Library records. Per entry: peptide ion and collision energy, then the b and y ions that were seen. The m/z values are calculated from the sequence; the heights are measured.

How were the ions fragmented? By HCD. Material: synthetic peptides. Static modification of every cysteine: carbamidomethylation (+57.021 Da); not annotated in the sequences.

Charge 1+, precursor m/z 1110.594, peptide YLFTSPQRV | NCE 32
274.187 | 200 (y2)
277.155 | 649 (b2)
424.223 | 250 (b3)
499.299 | 899 (y4)
525.271 | 200 (b4)
586.331 | 649 (y5)
612.303 | 150 (b5)
687.378 | 200 (y6)
834.447 | 150 (y7)
947.531 | 150 (y8)
993.515 | 999 (b8)

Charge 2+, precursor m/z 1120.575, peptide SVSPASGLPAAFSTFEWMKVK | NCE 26
187.108 | 30 (b2)
246.181 | 30 (y2)
274.140 | 40 (b3)
374.276 | 60 (y3)
442.230 | 40 (b5)
505.317 | 30 (y4)
529.262 | 40 (b6)
586.283 | 90 (b7)
691.396 | 50 (y5)
699.367 | 290 (b8)
771.395 | 70 (y13++)
820.439 | 40 (y6)
856.447 | 30 (y15++)
867.457 | 20 (b10)
899.963 | 70 (y16++)
938.494 | 40 (b11)
967.507 | 30 (y7)
984.008 | 539 (y18++)
1027.524 | 290 (y19++)
1047.522 | 20 (b20++)
1068.555 | 40 (y8)
1085.563 | 30 (b12)
1155.587 | 80 (y9)
1302.655 | 120 (y10)
1373.692 | 70 (y11)
1444.729 | 40 (y12)
1541.782 | 999 (y13)
1654.866 | 50 (y14)
1711.888 | 60 (y15)
1798.920 | 40 (y16)

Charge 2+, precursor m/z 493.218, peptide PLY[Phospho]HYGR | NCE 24
175.119 | 140 (y1)
211.144 | 350 (b2)
232.140 | 280 (y2)
388.150 | 350 (y5++)
395.204 | 200 (y3)
444.692 | 529 (y6++)
454.174 | 190 (b3)
532.263 | 280 (y4)
591.233 | 60 (b4)
754.296 | 60 (b5)
775.292 | 999 (y5)
811.317 | 40 (b6)
888.376 | 420 (y6)

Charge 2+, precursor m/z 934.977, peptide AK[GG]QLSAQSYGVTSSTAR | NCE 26
175.119 | 100 (y1)
246.156 | 50 (y2)
314.182 | 300 (b2)
347.204 | 60 (y3)
434.236 | 70 (y4)
442.241 | 310 (b3)
521.268 | 140 (y5)
555.325 | 340 (b4)
622.315 | 460 (y6)
642.357 | 200 (b5)
713.394 | 230 (b6)
721.384 | 80 (y7)
778.405 | 609 (y8)
841.453 | 240 (b7)
899.458 | 110 (y16++)
928.485 | 150 (b8)
941.469 | 390 (y9)
1028.501 | 709 (y10)
1091.548 | 140 (b9)
1156.559 | 579 (y11)
1227.596 | 519 (y12)
1247.638 | 210 (b11)
1314.628 | 999 (y13)
1427.713 | 460 (y14)
1555.771 | 430 (y15)

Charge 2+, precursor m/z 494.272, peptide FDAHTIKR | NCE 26
175.119 | 230 (y1)
263.103 | 160 (b2)
303.214 | 30 (y2)
327.706 | 340 (y5++)
334.140 | 30 (b3)
363.224 | 999 (y6++)
416.298 | 50 (y3)
420.738 | 230 (y7++)
471.199 | 100 (b4)
517.346 | 350 (y4)
654.405 | 180 (y5)
685.330 | 30 (b6)
725.442 | 170 (y6)
813.425 | 40 (b7)

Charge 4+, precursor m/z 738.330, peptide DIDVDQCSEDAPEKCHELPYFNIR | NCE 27
175.119 | 58 (y1)
229.118 | 319 (b2)
344.145 | 333 (b3)
405.219 | 58 (y6++)
549.314 | 29 (y4)
594.812 | 43 (y9++)
702.330 | 58 (y17+++)
712.378 | 43 (y5)
738.874 | 999 (y11++)
755.674 | 145 (y18+++)
798.360 | 87 (y19+++)
809.430 | 333 (y6)
836.702 | 434 (y20+++)
851.922 | 203 (y13++)
869.725 | 130 (y21+++)
887.441 | 275 (y14++)
908.067 | 709 (y22+++)
922.515 | 72 (y7)
944.954 | 72 (y15++)
1009.475 | 58 (y16++)
1051.557 | 87 (y8)
1052.991 | 145 (y17++)
1133.007 | 130 (y18++)
1254.550 | 43 (y20++)

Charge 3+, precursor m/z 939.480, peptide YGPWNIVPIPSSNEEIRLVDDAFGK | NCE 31
147.113 | 50 (y1)
204.134 | 150 (y2)
318.145 | 20 (b3)
351.203 | 100 (y3)
422.240 | 130 (y4)
504.224 | 20 (b4)
537.267 | 120 (y5)
618.267 | 60 (b5)
652.294 | 40 (y6)
731.351 | 70 (b6)
830.420 | 50 (b7)
888.942 | 999 (y16++)
945.484 | 80 (y17++)
994.010 | 480 (y18++)
1020.547 | 20 (y9)
1043.544 | 240 (y19++)
1100.086 | 30 (y20++)
1133.631 | 50 (y10)
1262.674 | 20 (y11)
1776.876 | 140 (y16)

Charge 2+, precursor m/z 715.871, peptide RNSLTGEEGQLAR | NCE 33
175.119 | 999 (y1)
544.320 | 749 (y5)
673.363 | 500 (y6)
758.379 | 500 (b7)
859.427 | 250 (y8)
887.422 | 500 (b8)
1072.502 | 500 (b10)
1256.623 | 250 (b12)
1274.634 | 500 (y12)

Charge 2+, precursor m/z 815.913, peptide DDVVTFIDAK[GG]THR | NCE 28
175.119 | 90 (y1)
231.061 | 100 (b2)
312.178 | 80 (y2)
330.130 | 839 (b3)
413.226 | 140 (y3)
429.198 | 280 (b4)
477.759 | 40 (y7++)
530.246 | 220 (b5)
551.294 | 150 (y8++)
601.817 | 519 (y9++)
651.352 | 430 (y10++)
655.363 | 110 (y4)
677.314 | 80 (b6)
700.886 | 230 (y11++)
726.401 | 310 (y5)
758.399 | 50 (y12++)
790.398 | 60 (b7)
841.427 | 729 (y6)
905.425 | 20 (b8)
954.512 | 649 (y7)
976.462 | 20 (b9)
1101.580 | 659 (y8)
1202.628 | 999 (y9)
1218.600 | 20 (b10)
1301.696 | 210 (y10)
1456.707 | 30 (b12)

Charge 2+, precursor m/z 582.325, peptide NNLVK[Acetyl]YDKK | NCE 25
147.113 | 150 (y1)
229.093 | 699 (b2)
275.208 | 569 (y2)
342.177 | 639 (b3)
390.235 | 70 (y3)
441.246 | 200 (b4)
468.282 | 120 (y7++)
525.303 | 380 (y8++)
553.298 | 210 (y4)
611.351 | 160 (b5)
723.404 | 609 (y5)
774.414 | 70 (b6)
822.472 | 999 (y6)
889.441 | 280 (b7)
935.556 | 500 (y7)
1017.536 | 60 (b8)
1049.599 | 20 (y8)

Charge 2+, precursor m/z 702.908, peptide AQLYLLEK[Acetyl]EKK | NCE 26
147.113 | 50 (y1)
200.103 | 420 (b2)
275.208 | 60 (y2)
313.187 | 240 (b3)
404.250 | 20 (y3)
476.250 | 70 (b4)
546.819 | 60 (y8++)
574.356 | 70 (y4)
589.334 | 50 (b5)
603.361 | 290 (y9++)
667.390 | 70 (y10++)
702.419 | 70 (b6)
703.398 | 999 (y5)
816.483 | 230 (y6)
831.461 | 20 (b7)
929.567 | 290 (y7)
1001.567 | 20 (b8)
1092.630 | 370 (y8)
1130.609 | 30 (b9)
1205.714 | 300 (y9)

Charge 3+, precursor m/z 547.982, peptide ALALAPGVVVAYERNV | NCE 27
118.086 | 170 (y1)
185.128 | 619 (b2)
256.166 | 380 (b3)
340.672 | 40 (y5++)
369.250 | 130 (b4)
376.190 | 50 (y6++)
388.230 | 120 (y3)
425.725 | 100 (y7++)
440.287 | 200 (b5)
517.273 | 300 (y4)
537.340 | 50 (b6)
594.361 | 160 (b7)
601.830 | 519 (y11++)
637.349 | 270 (y12++)
680.336 | 899 (y5)
693.429 | 470 (b8)
705.909 | 70 (b14++)
751.373 | 999 (y6)
762.930 | 50 (b15++)
792.498 | 340 (b9)
850.442 | 619 (y7)
949.510 | 170 (y8)
1202.653 | 70 (y11)